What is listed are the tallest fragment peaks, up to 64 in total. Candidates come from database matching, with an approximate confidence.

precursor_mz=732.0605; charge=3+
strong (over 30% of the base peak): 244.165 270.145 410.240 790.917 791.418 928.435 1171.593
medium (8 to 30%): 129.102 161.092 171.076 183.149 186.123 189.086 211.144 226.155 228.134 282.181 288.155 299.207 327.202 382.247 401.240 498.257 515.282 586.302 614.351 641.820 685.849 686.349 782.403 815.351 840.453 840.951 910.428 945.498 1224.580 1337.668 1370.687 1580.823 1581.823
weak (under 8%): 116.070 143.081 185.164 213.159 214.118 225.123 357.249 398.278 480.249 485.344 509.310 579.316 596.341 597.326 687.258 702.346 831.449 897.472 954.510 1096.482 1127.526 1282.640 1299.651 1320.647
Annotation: 791.42 -> y15^2 M+1 | 790.92 -> y15^2 | 270.15 -> b3-H2O | 1171.59 -> y11 | 244.17 -> y2 | 410.24 -> int PIAQ | 183.15 -> int PI-CO | 288.16 -> b3 | 282.18 -> int PIA | 327.20 -> int VLN | 211.14 -> int PI | 228.13 -> int LN | 586.30 -> y11^2 | 189.09 -> b2 | 1370.69 -> y13 | 186.12 -> int NV-CO | 171.08 -> b2-H2O | 1581.82 -> y15 M+1 | 840.95 -> y16^2 M+1 | 614.35 -> b6 | 129.10 -> y1-H2O | 226.16 -> y2-H2O | 840.45 -> y16^2 | 686.35 -> y13^2 M+1 | 782.40 -> y15-NH3^2 | 401.24 -> b4 | 685.85 -> y13^2 | 641.82 -> y12-NH3^2 | 161.09 -> a2 | 945.50 -> y9 | 498.26 -> b5-NH3 | 1580.82 -> y15 | 515.28 -> b5 | 213.16 -> int VL | 597.33 -> b6-NH3 | 214.12 -> int NV | 185.16 -> int VL-CO | 897.47 -> y17^2 | 1299.65 -> y12 | 485.34 -> y4 | 831.45 -> y8 | 357.25 -> y3 | 596.34 -> b6-H2O
Best hit: STVLNVPIAQPENGSSDKIPK - very strong, 99%
Matched intensity: 82%
Backbone bonds with an ion: 13 of 20
Precursor neutral mass: 2193.160 Da
Peptide ends: one end was not made by the enzyme

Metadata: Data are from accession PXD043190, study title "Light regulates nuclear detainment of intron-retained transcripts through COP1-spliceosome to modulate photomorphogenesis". Sample: Arabidopsis thaliana. The sample: genotype: DCS3 overexpression (HA tag); treatment: immunoprecipitation bait DCS3 (HA tag). The peptides come from proteins digested with trypsin. The instrument was Orbitrap Fusion, and the fragmentation method was HCD.